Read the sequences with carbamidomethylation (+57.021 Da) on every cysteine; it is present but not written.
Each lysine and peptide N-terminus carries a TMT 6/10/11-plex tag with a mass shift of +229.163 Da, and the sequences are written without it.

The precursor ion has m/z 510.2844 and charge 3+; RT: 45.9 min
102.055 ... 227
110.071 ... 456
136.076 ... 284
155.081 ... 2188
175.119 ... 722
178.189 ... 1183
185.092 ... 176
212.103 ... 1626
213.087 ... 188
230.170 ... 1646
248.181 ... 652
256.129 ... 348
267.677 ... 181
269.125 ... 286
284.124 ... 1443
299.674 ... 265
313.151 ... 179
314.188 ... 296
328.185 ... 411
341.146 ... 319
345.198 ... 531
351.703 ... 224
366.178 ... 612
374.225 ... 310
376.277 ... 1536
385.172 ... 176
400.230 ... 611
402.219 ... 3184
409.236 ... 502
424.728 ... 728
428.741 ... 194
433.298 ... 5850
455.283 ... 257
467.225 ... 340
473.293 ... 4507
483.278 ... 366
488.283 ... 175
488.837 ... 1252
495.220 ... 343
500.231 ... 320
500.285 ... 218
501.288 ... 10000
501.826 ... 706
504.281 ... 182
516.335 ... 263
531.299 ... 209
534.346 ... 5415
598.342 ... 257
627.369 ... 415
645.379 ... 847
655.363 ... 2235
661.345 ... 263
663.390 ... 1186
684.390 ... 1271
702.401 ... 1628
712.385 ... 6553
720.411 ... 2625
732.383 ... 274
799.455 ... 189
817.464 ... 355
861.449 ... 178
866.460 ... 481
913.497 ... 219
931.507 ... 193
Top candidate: DGVPGGPGETGK [very high, 99%]
Modified residues: only the fixed ones; Calculated monoisotopic mass: 1527.8299 Da; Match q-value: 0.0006; Organism: Homo sapiens; Neutral mass: 1527.831 Da
Annotation:
| m/z | ion |
|---|---|
| 376.277 | y1 |
| 433.298 | y2 |
| 534.346 | y3 |
| 267.677 | y3^2 |
| 663.390 | y4 |
| 720.411 | y5 |
| 817.464 | y6 |
| 409.236 | y6^2 |
| 931.507 | y8 |
| 345.198 | b1 |
| 402.219 | b2 |
| 501.288 | b3 |
| 598.342 | b4 |
| 655.363 | b5 |
| 712.385 | b6 |
| 866.460 | b8 |
| 516.335 | y3-H2O |
| 645.379 | y4-H2O |
| 702.401 | y5-H2O |
| 351.703 | y5-H2O^2 |
| 799.455 | y6-H2O |
| 400.230 | y6-H2O^2 |
| 428.741 | y7-H2O^2 |
| 913.497 | y8-H2O |
| 483.278 | b3-H2O |
| 374.225 | a2 |
| 473.293 | a3 |
| 627.369 | a5 |
| 684.390 | a6 |
| 504.281 | precursor-H2O^3 |
| 155.081 | int. PG |
| 212.103 | int. PGG |
| 269.125 | int. GGPG |
| 284.124 | int. PGE |
| 341.146 | int. GPGE |
| 366.178 | int. PGGPG |
| 385.172 | int. PGET |
| 495.220 | int. PGGPGE |
| 102.055 | immonium E |
| 230.170 | tag ion |

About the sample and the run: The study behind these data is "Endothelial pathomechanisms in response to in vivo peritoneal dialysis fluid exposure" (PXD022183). Organism: Homo sapiens. The study examines how exposure to conventional glucose-based peritoneal dialysis fluid changes the proteome of peritoneal vascular endothelium. Omental arterioles were micro-dissected from biopsies of children on peritoneal dialysis and of age-matched controls with normal renal function, then compared by TMT multiplexed proteomics; a parallel in vitro endothelial cell model tested dialysis fluid with and without alanyl-glutamine. Digestion enzyme: trypsin. Data were collected with HCD fragmentation on Q Exactive.